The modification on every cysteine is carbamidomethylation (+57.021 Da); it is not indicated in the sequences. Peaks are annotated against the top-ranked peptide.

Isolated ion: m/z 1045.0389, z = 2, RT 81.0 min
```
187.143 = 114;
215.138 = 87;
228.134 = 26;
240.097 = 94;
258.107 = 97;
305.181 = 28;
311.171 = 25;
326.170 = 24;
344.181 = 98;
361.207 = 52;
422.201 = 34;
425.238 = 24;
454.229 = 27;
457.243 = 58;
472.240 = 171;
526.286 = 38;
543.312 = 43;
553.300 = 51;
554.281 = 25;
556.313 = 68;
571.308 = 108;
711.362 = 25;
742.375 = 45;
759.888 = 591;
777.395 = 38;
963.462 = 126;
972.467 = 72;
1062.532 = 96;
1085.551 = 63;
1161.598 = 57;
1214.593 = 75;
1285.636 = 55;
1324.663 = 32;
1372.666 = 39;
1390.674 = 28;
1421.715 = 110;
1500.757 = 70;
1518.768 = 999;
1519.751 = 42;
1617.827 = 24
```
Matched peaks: 305.181 [y3+], 777.395 [y7+], 963.462 [y9+], 1062.532 [y10+], 1161.598 [y11+], 1324.663 [y12+], 1421.715 [y13+], 711.362 [y13++], 1518.768 [y14+], 759.888 [y14++], 1617.827 [y15+], 215.138 [b2+], 344.181 [b3+], 472.240 [b4+], 571.308 [b5+], 1500.757 [y14-H2O+], 326.170 [b3-H2O+], 454.229 [b4-H2O+], 553.300 [b5-H2O+], 554.281 [b5-NH3+], 187.143 [a2+], 543.312 [a5+], 228.134 [internal QV], 240.097 [internal EQ-H2O], 258.107 [internal EQ], 457.243 [internal VPPY], 556.313 [internal PPYVV]
Top hit: TLEQVPPYVVGETELEASK
How sure: almost certain
Lower-ranked matches: none in contention
Chemical formula: C93H149N21O33
Error: +0.3 ppm
Observed mass: 2088.063 Da

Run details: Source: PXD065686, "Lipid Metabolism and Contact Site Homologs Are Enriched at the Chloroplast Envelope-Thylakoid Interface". Sample source (organism): Lathyrus oleraceus. Experimental condition: material: chloroplast membrane fraction; extract: sucrose gradient membrane fraction, in-gel tryptic digest. Proteins were proteolysed with trypsin. Run on Orbitrap Eclipse.